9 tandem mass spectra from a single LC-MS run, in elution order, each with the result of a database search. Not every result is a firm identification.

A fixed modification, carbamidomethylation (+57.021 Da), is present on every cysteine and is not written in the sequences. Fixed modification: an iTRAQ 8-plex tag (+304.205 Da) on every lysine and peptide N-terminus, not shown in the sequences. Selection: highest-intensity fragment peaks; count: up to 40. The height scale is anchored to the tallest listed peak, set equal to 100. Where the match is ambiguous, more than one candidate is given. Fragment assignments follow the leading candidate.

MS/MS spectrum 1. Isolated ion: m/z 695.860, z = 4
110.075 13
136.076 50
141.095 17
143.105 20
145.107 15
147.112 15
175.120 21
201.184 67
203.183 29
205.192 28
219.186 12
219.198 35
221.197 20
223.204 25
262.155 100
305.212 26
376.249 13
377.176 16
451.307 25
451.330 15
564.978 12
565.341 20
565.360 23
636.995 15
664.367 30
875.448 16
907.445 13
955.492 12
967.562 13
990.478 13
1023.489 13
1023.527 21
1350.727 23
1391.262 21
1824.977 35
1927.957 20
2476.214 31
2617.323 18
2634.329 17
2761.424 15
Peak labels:
m/z 565.36: y2
m/z 907.45: y13++
m/z 967.56: b3
m/z 564.98: b9+++
m/z 637.00: b11+++
m/z 136.08: immonium Y
m/z 305.21: intact tag
Peptide candidates:
1) KDDEDRPIDTDSGYNK (prob. 45%)
2) KDDEDRPLDTDSGYNK (prob. 45%)
The sequence fits with Ile and with Leu.

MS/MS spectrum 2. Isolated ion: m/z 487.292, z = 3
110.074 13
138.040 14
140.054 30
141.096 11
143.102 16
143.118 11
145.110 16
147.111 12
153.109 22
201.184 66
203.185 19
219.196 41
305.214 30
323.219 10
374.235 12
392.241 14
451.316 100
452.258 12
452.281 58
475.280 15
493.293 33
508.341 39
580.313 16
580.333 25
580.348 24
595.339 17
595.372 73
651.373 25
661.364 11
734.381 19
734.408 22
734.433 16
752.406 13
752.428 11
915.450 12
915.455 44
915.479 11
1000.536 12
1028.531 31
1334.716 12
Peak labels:
m/z 451.32: y1
m/z 508.34: y2
m/z 595.37: y3
m/z 452.28: b1
m/z 580.33: b2
m/z 651.37: b3
m/z 752.43: b4
m/z 734.41: b4-H2O
m/z 305.21: intact tag
Peptide candidates:
1) FQATISGK (prob. 99%)
Order not fixed by the main ion series: none

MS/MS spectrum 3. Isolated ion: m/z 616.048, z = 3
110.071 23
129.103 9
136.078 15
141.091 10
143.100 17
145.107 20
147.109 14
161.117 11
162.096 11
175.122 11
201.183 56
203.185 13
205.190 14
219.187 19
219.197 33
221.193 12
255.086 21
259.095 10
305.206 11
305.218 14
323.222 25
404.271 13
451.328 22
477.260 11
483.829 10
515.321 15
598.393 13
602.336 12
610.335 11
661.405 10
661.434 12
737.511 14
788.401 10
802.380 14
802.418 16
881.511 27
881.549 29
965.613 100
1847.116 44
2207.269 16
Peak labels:
m/z 598.39: y2
m/z 881.55: y5
m/z 737.51: b1
m/z 965.61: b3
Peptide candidates:
1) KLDPSVFK (prob. 80%)

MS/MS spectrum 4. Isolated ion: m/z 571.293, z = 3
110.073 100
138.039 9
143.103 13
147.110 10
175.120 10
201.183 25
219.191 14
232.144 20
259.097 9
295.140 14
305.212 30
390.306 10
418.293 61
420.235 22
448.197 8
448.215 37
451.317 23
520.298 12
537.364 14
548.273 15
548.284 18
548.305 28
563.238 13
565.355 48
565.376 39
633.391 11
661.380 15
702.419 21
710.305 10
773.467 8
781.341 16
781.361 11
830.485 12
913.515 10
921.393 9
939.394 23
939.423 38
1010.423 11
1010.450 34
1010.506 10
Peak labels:
m/z 175.12: y1
m/z 232.14: y2
m/z 448.22: y4
m/z 563.24: y5
m/z 710.31: y6
m/z 781.34: y7
m/z 939.42: y9
m/z 1010.45: y10
m/z 418.29: b1
m/z 565.36: b2
m/z 702.42: b3
m/z 773.47: b4
m/z 830.49: b5
m/z 921.39: y9-H2O
m/z 913.52: b6-H2O
m/z 390.31: a1
m/z 537.36: a2
m/z 110.07: immonium H
m/z 305.21: intact tag
Peptide candidates:
1) IFHAGTAFDSEGR (prob. 99%)
From protein: Phosphoribosylamine--glycine ligase (Ahy_A02g005670, A0A445E7J0); Residues: 459-471; Species: Arachis hypogaea; Order not fixed by the main ion series: S10-E11

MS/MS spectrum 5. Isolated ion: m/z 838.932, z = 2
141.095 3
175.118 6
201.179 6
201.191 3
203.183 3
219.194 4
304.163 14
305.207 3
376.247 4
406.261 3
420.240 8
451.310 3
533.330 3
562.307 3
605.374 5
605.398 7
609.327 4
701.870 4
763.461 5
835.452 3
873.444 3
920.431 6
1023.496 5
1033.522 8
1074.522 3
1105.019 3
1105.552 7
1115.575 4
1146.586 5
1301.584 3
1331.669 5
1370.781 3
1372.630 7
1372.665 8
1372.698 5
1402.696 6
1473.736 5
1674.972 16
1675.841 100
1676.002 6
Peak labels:
m/z 175.12: y1
m/z 304.16: y2
m/z 873.44: y7
m/z 1115.58: y9
m/z 376.25: b1
m/z 562.31: b3
Peptide candidates:
1) AADELQALQEER (prob. 90%)
From protein: Zinc finger ZPR1-type domain-containing protein (Ahy_A04g020243, A0A445DHB3); Residues: 146-157; Species: Arachis hypogaea; Order not fixed by the main ion series: A2-D3, E4-L5, Q6-E10

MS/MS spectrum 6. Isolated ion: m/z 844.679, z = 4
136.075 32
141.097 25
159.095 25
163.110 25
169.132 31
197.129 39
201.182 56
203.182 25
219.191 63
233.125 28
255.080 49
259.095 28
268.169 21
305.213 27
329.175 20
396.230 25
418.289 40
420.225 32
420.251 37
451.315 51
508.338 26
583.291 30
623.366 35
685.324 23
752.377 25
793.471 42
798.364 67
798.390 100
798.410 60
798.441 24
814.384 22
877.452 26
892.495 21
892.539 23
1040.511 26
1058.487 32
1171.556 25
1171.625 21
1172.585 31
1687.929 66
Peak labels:
m/z 451.32: y1
m/z 508.34: y2
m/z 623.37: y3
m/z 793.47: y5
m/z 892.54: y6
m/z 798.39: b4
m/z 136.08: immonium Y
m/z 305.21: intact tag
Peptide candidates:
1) DYTNPYLPVAQSAMEGSGQAVVGLDGK (prob. 60%)

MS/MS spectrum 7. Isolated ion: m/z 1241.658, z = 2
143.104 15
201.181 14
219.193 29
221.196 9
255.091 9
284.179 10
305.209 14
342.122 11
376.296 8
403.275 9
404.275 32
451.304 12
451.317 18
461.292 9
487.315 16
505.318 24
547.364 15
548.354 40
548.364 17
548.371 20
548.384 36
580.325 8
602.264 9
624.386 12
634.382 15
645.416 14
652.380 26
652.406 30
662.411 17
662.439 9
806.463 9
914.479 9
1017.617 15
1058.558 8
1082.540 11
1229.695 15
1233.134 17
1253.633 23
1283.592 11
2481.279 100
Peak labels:
m/z 451.32: y1
m/z 548.37: y2
m/z 662.41: y3
m/z 1017.62: y6
m/z 1229.70: y8
m/z 404.28: b1
m/z 505.32: b2
m/z 652.41: b3
m/z 806.46: b5
m/z 1253.63: b9
m/z 487.32: b2-H2O
m/z 634.38: b3-H2O
m/z 624.39: a3
m/z 1233.13: p-NH3++
m/z 305.21: intact tag
Peptide candidates:
1) VTFPGFEGNPDELLNPK (prob. 99%)
Order not fixed by the main ion series: P4-G5, F6-N9, P10-D11, E12-L14

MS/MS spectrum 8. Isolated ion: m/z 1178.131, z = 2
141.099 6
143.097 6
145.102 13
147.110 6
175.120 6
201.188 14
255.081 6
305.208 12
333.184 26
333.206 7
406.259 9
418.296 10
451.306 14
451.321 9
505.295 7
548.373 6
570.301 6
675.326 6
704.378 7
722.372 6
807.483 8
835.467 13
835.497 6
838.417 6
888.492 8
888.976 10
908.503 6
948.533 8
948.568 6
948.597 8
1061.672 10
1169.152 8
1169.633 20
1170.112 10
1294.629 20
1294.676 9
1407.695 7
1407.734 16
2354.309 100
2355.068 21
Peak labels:
m/z 175.12: y1
m/z 333.18: y3
m/z 838.42: y7
m/z 1294.63: y12
m/z 1407.73: y13
m/z 704.38: y13++
m/z 406.26: b1
m/z 835.50: b5
m/z 948.57: b6
m/z 1169.15: p-H2O++
m/z 1169.63: p-NH3++
Peptide candidates:
1) TNTTILLGNIATYLNDGTR (prob. 90%)
Order not fixed by the main ion series: N2-I5, G8-T12, Y13-D16, G17-T18

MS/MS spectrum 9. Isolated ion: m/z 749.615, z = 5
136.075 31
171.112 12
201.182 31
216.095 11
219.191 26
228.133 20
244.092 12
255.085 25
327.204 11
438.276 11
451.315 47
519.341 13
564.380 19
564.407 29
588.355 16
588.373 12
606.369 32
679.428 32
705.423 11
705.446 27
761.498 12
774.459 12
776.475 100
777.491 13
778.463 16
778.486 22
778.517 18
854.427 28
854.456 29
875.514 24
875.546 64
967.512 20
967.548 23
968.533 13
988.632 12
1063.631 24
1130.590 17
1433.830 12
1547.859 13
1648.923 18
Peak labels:
m/z 451.32: y1
m/z 761.50: y4
m/z 1433.83: y10
m/z 1547.86: y12
m/z 774.46: y12++
m/z 1648.92: y13
m/z 854.46: b5
m/z 967.55: b6
m/z 1130.59: b7
m/z 216.10: int(TGG)
m/z 228.13: int(AGV)
m/z 327.20: int(AGVV)
m/z 136.08: immonium Y
Peptide candidates:
1) ISYADLYQLAGVVAVEVTGGPTVEFVPGRK (prob. 90%)
From protein: L-ascorbate peroxidase (Ahy_A03g016422, A0A445A8F3); Residues: 90-119; Species: Arachis hypogaea; Order not fixed by the main ion series: I1-D5, Q8-V17, P21-V26, P27-R29
Further peaks fit a co-eluting peptide: TLSVAVINESGDINTIADVVDLK, charge 4, m/z 749.42; its peaks: b2 519.34, b3 606.37, y3 679.43, b4 705.45, b5 776.48, b6 875.55, b7 988.63, y7 1063.63

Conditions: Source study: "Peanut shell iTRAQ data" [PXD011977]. Sample from Arachis hypogaea. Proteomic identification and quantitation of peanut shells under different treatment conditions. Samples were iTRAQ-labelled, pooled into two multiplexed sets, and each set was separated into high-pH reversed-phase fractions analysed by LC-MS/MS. The digestion used trypsin. Measured on TripleTOF 5600.